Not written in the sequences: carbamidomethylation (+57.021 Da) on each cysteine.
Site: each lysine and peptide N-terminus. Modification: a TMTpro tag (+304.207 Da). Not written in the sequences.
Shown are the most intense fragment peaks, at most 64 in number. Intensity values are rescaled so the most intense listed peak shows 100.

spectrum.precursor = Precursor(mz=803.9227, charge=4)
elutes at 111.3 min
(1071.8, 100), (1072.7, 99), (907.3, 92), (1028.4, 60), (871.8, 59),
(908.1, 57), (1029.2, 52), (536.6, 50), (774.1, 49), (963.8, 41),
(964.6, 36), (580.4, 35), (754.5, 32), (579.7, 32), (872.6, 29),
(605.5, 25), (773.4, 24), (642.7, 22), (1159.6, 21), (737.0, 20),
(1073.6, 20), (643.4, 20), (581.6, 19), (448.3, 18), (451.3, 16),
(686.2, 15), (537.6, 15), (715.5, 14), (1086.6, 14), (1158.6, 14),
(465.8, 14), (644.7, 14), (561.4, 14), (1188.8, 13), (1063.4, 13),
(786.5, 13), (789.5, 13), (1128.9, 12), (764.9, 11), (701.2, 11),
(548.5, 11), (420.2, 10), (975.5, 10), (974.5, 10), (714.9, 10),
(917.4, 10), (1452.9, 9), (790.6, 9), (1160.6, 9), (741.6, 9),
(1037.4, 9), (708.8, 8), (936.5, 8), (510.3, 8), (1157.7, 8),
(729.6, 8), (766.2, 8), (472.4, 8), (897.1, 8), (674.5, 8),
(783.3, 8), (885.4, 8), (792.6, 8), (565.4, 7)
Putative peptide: DQQITALGREEPVAIESPGQDLLGESR [very high, 99%]
Monoisotopic mass: 3211.6645 Da | Mass error: -0.9 ppm | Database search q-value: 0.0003 | Organism: Homo sapiens | Precursor neutral mass: 3211.662 Da | Order not shown by the fragments: Q3-E11, P12-V13, I15-E16, Q20-D21, G24-R27
Fragment matches:
| m/z | ion |
|---|---|
| 448.3 | y4 |
| 561.4 | y5 |
| 674.5 | y6 |
| 917.4 | y8 |
| 974.5 | y9 |
| 536.6 | y10++ |
| 1158.6 | y11 |
| 701.2 | y13++ |
| 420.2 | b1 |
| 548.5 | b2 |
| 773.4 | b11++ |
| 871.8 | b13++ |
| 907.3 | b14++ |
| 1028.4 | b16++ |
| 644.7 | b9++ or y12++ |
| 789.5 | y7 or b4 |
| 963.8 | b15++ or y18++ |
| 1071.8 | b17++ or y10 |

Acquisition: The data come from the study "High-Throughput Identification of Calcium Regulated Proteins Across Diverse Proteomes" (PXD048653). The sample originates from Homo sapiens. Sample conditions: strain: HEK293T; material: cell lysate, soluble fraction after heating; treatment: thermal gradient 42-62 °C (PISA); fraction: 3. Cleavage enzyme: trypsin. Mass spectrometer Orbitrap Eclipse, fragmentation CID. Low-resolution MS/MS; allow 0.5 m/z on fragment masses.